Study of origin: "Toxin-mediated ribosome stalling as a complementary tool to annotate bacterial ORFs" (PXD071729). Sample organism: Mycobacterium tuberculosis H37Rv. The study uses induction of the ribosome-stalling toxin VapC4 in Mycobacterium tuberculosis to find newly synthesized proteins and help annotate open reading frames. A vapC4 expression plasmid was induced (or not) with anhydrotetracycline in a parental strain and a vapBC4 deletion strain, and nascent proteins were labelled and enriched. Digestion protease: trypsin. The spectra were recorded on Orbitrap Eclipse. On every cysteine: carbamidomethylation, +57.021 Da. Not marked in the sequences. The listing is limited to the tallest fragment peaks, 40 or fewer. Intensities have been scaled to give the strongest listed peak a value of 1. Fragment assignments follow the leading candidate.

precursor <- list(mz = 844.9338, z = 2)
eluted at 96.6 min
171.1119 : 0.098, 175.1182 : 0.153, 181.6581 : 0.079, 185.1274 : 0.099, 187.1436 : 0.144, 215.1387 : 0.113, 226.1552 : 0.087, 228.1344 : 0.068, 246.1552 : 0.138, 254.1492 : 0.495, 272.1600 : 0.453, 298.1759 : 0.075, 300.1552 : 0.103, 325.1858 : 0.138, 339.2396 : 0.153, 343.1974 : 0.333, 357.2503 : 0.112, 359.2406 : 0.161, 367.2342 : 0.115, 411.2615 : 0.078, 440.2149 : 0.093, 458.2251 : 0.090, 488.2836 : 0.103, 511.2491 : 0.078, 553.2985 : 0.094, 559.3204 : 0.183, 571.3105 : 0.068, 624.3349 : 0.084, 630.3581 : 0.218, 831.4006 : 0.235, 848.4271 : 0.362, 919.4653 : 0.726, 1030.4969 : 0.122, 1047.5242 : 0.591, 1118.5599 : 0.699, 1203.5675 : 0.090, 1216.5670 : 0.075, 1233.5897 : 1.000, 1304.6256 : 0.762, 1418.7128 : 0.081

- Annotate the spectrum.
  175.1182 [y1 +R]; 246.1552 [y2 +A]; 359.2406 [y3 +I]; 488.2836 [y4 +E]; 559.3204 [y5 +A]; 630.3581 [y6 +A]; 848.4271 [y7 +W[+31.9898]]; 919.4653 [y8 +A]; 1047.5242 [y9 +Q]; 1118.5599 [y10 +A]; 1233.5897 [y11 +D]; 1304.6256 [y12 +A]; 171.1119 [b2 +IG]; 272.1600 [b3 +T]; 571.3105 [b6 +LAD]; 831.4006 [y7-NH3]; 1030.4969 [y9-NH3]; 1216.5670 [y11-NH3]; 254.1492 [b3-H2O]; 367.2342 [b4-H2O]; 553.2985 [b6-H2O]; 624.3349 [b7-H2O]; 185.1274 [LA internal]; 187.1436 [TL-CO internal]; 215.1387 [TL internal]; 300.1552 [LAD internal]; 343.1974 [GTLA internal]

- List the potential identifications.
  #1 IGTLADAQAW[+31.9898]AAEIAR (90%)

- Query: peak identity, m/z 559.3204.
  At m/z 559.3204: y5, corresponding to the last 5 residues (AEIAR), charge 1+.

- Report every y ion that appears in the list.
  y1, y2, y3, y4, y5, y6, y7, y8, y9, y10, y11 and y12.

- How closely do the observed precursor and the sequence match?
  +0.1 ppm, based on a calculated m/z of 844.9338.